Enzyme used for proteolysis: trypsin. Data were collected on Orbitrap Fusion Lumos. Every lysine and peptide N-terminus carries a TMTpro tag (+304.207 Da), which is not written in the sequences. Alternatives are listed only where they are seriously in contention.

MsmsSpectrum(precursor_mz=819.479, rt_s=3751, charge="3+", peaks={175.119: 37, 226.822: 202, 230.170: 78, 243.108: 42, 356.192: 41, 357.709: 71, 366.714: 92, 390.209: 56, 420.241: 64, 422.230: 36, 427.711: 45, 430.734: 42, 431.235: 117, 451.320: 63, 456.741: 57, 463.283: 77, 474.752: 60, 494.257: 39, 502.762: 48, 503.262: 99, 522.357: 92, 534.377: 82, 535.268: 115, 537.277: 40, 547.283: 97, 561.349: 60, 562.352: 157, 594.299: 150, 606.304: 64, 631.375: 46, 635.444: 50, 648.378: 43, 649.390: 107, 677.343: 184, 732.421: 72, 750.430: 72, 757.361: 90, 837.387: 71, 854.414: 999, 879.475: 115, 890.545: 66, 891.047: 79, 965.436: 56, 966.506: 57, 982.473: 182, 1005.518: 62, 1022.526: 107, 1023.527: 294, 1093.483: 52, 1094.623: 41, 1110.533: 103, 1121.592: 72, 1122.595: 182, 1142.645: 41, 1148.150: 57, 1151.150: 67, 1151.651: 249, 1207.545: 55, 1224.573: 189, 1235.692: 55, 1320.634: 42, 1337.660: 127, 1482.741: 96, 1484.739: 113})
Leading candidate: DDAAPAAGSTLDKIAK
Confidence: 90%
PTMs: only the fixed ones | Chemical formula: C89[13C]21H185N21[15N]6O34 | Calculated mass: 2455.4104 Da | Intensity explained: 13% | Bond coverage: 8 of 15 | Neutral mass: 2455.415 Da | Termini: one end was not made by the enzyme | Order not shown by the fragments: P5-D12
Ions assigned: b1 420.241, y1 451.320, y2 522.357, y4 2+ 534.377, b2 535.268, b3 606.304, y3 635.444, b4 677.343, y12 2+ 890.545, y12 2+ M+1 891.047